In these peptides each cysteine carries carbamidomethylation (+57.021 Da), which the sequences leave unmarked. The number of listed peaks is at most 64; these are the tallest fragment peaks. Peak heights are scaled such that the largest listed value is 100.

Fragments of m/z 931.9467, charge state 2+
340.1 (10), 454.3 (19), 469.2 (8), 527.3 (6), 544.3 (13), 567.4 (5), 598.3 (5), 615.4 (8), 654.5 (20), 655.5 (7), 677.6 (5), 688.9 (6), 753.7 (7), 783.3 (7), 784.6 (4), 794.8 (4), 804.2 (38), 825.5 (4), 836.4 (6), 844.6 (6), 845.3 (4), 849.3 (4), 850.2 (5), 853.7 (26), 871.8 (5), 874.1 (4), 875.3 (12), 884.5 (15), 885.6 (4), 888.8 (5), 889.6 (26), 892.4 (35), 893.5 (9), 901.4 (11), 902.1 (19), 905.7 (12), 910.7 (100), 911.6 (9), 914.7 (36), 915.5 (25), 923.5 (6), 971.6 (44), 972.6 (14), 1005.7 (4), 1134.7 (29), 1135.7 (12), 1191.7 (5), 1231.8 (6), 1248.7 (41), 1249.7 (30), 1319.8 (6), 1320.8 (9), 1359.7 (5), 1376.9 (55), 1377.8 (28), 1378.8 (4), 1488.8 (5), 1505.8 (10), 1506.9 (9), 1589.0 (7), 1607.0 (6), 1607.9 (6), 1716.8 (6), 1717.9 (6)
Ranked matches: {"(carb)-NVTEGANYSTESIGHIK": "good, 85%"}
Modified residues: carbamylation on the N-terminus
Formula: C78H123N23O30
Mass error: -1.0 ppm
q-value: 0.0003
Protein match: Uncharacterized protein YqaP (yqaP, P45913)
Protein's organism: Bacillus subtilis
Peaks accounted for:
340.1	b(3)-H2O
454.3	y(4)
469.2	b(4)-H2O
527.3	b(5)-NH3
544.3	b(5)
567.4	y(5)
598.3	b(6)-NH3
615.4	b(6)
654.5	y(6)
655.5	y(6) M+1
688.9	y(13)++
804.2	y(15)++
844.6	y(16)-H2O++
853.7	y(16)++
875.3	b(8)-NH3
884.5	y(8)
885.6	y(8) M+1
892.4	b(8)
893.5	b(8) M+1
971.6	y(9)
972.6	y(9) M+1
1134.7	y(10)
1135.7	y(10) M+1
1231.8	y(11)-NH3
1248.7	y(11)
1249.7	y(11) M+1
1319.8	y(12)
1359.7	y(13)-NH3
1376.9	y(13)
1377.8	y(13) M+1
1488.8	y(14)-NH3
1505.8	y(14)
1506.9	y(14) M+1
1716.8	b(16)
1717.9	b(16) M+1

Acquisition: The sample under study is from Bacillus subtilis subsp. subtilis str. 168. Experimental condition: strain: 168 trp+; material: cells; extract: Lys-C digest; method: LTQ Orbitrap Elite, CID. MS/MS fragmentation: CID. The fragment scans are low resolution (about ±0.5 m/z).